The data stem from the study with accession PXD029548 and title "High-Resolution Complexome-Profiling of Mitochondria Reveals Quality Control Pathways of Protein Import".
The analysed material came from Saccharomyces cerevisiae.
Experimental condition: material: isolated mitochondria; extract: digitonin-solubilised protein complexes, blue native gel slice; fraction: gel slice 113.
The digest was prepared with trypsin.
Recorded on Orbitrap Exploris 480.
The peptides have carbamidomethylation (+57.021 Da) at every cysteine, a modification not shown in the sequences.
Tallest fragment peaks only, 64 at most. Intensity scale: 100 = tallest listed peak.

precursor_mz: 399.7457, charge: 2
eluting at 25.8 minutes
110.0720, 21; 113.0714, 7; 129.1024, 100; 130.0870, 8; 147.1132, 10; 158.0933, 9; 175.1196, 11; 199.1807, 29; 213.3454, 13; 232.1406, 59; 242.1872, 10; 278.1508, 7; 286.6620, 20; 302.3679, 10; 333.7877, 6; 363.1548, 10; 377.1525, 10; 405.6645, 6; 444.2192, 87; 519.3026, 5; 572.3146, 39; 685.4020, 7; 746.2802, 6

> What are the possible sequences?
LLKPDGR [firm]

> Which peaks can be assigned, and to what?
158.0933 y1-NH3; 175.1196 y1; 199.1807 a2; 232.1406 y2; 242.1872 LK internal; 278.1508 y5-NH3^2+; 286.6620 y5^2+; 444.2192 y4; 572.3146 y5; 685.4020 y6

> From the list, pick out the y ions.
y1, y2, y4, y5 and y6.

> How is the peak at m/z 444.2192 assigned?
The identity of the m/z 444.2192 peak is y4: the last 4 residues (PDGR), charge 1+.

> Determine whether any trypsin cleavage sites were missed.
No site was missed.

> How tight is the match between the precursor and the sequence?
The deviation from the calculated m/z of 399.7452 is +1.1 ppm.